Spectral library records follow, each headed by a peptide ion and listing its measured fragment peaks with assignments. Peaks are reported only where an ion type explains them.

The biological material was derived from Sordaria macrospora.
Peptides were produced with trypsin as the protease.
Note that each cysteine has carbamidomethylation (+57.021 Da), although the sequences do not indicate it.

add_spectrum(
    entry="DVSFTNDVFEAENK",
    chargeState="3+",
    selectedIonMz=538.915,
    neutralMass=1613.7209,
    m_z=np.array([120.08,129.10,147.11,187.11,201.09,207.11,215.10,235.11,244.13,249.12,261.16,277.12,284.12,302.13,331.12,336.16,348.15,372.19,390.20,431.19,461.23,478.19,532.24,572.27,590.28,737.34,761.31,779.33,836.41,951.44,1065.48,1166.52]),
    rel=np.array([0.58,0.17,0.07,1.00,0.05,0.27,0.29,0.10,0.08,0.13,0.29,0.13,0.10,0.06,0.17,0.06,0.07,0.10,0.07,0.09,0.36,0.08,0.04,0.09,0.27,0.84,0.04,0.09,0.09,0.08,0.07,0.08]),
    label=["imm. F","y1-H2O","y1","a2","int EA","int SF-CO","b2","int SF","y2-NH3","int FT","y2","int FE","b3-H2O","b3","int TND","int SFT","int FEA","y3-H2O","y3","b4-H2O","y4","int FTND","b5-H2O","y5-H2O","y5","y6","b7-H2O","b7","y7","y8","y9","y10"]
)
Match probability: 0.99

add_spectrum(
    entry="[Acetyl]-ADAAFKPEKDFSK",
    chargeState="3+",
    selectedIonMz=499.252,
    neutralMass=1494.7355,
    m_z=np.array([114.05,120.08,129.10,130.09,147.11,159.08,187.07,227.10,229.08,234.14,258.11,272.12,276.17,300.12,355.20,381.21,405.18,425.72,470.23,496.24,617.29,624.34,682.85,683.34,704.33,832.42,850.43,978.52,1125.60,1196.63,1267.67,1382.70]),
    rel=np.array([0.29,0.12,0.63,0.04,0.07,0.13,0.13,0.02,0.18,0.05,0.16,0.06,0.14,0.11,0.04,0.10,0.02,0.05,0.03,0.05,0.06,0.09,0.05,0.02,0.06,0.13,1.00,0.24,0.14,0.31,0.21,0.38]),
    label=["b1","imm. F","y1-H2O","y1-NH3","y1","int DA-CO","int DA","int PE","b2","y2","int DAA","a3","int FK","b3","int KPE","y3","int DAAF","y7(2+)","int PEKD","y4","int PEKDF","y5","y12-H2O(2+)","y12-NH3(2+)","int PEKDFS","y7-H2O","y7","y8","y9","y10","y11","y12"]
)
Match probability: 0.99

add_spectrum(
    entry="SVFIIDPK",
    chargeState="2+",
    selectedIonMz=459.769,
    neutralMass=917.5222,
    m_z=np.array([70.06,72.08,84.08,86.10,101.11,120.08,129.10,130.09,147.11,159.11,187.11,226.15,233.16,244.16,247.14,261.16,334.18,342.20,359.19,374.24,472.28,489.27,585.36,732.43]),
    rel=np.array([0.03,0.34,0.05,0.09,0.02,0.25,0.11,0.02,0.08,1.00,0.26,0.12,0.24,0.89,0.02,0.17,0.08,0.02,0.05,0.01,0.12,0.06,0.08,0.26]),
    label=["imm. P","imm. V","imm. K-NH3","imm. L/I","imm. K","imm. F","y1-H2O","y1-NH3","y1","a2","b2","y2-H2O","int FI-CO","y2","int VF","int FI","b3","int IID","y3","int FII","y4","int FIID","y5","y6"]
)
Match probability: 0.99

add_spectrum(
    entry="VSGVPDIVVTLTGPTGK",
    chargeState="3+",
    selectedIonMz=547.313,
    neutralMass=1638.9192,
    m_z=np.array([129.10,159.11,197.13,204.13,213.09,226.12,244.13,315.20,326.17,343.20,373.21,402.23,425.24,459.26,524.31,560.30,640.37,650.35,668.36,673.39,767.43,774.43,873.50,972.58]),
    rel=np.array([0.15,0.13,0.16,0.14,0.34,0.18,0.20,0.28,0.41,0.22,0.19,0.32,0.38,0.67,0.13,1.00,0.17,0.13,0.52,0.44,0.27,0.94,0.66,0.14]),
    label=["y1-H2O","a2","int VP","y2","int PD","b3-H2O","b3","a4","int PDI","b4","int TLTG","y4","int VPDI","y5","int PDIVV","y6","y13-H2O(2+)","b7-H2O","b7","y7","b8","y8","y9","y10"]
)
Match probability: 0.99

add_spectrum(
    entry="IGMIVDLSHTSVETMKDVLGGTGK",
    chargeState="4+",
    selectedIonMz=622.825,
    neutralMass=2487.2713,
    m_z=np.array([189.07,204.13,217.14,225.10,245.13,302.15,328.19,419.23,532.31,631.38,746.40,873.94,1005.54,1106.59,1235.63,1421.73,1522.78,1641.83,1659.83,1859.94,1956.97,1974.98,2074.05,2187.12]),
    rel=np.array([0.17,0.11,0.29,0.06,0.10,0.41,0.13,0.28,0.19,0.15,0.46,0.16,0.08,0.10,0.11,0.25,0.35,0.16,0.25,0.28,0.21,0.94,1.00,0.35]),
    label=["int GM","y2","int MI-CO","int SH","int MI","b3","int IVD","y5","y6","y7","y8","y17(2+)","y10","y11","y12","y14","y15","y16-H2O","y16","y18","b18","y19","y20","y21"]
)
Match probability: 0.99

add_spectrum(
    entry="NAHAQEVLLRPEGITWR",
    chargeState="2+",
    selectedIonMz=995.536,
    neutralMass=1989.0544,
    m_z=np.array([175.12,209.10,305.14,323.15,394.18,522.24,632.35,651.28,670.40,750.35,834.47,858.44,863.44,894.49,903.00,976.52,986.53,987.02,997.52,1110.60,1115.59,1132.63,1223.70,1240.71,1322.76,1339.77,1358.71,1451.79,1528.82,1579.85,1650.88,1815.94]),
    rel=np.array([0.24,0.03,0.06,0.11,0.10,0.06,0.38,0.14,0.07,0.13,0.07,0.35,0.08,0.11,0.13,0.11,0.26,1.00,0.09,0.08,0.05,0.24,0.12,0.03,0.04,0.09,0.39,0.04,0.03,0.11,0.12,0.14]),
    label=["y1","int AH","b3-H2O","b3","b4","b5","y5","b6","y11(2+)","b7","y14(2+)","y7","b8","y15-NH3(2+)","y15(2+)","b9","parent-H2O(2+)","parent-NH3(2+)","y8-NH3","y9-NH3","b10-NH3","b10","y10-NH3","y10","y11-NH3","y11","b12","y12-NH3","b14","y13-NH3","y14-NH3","b16"]
)
Match probability: 0.99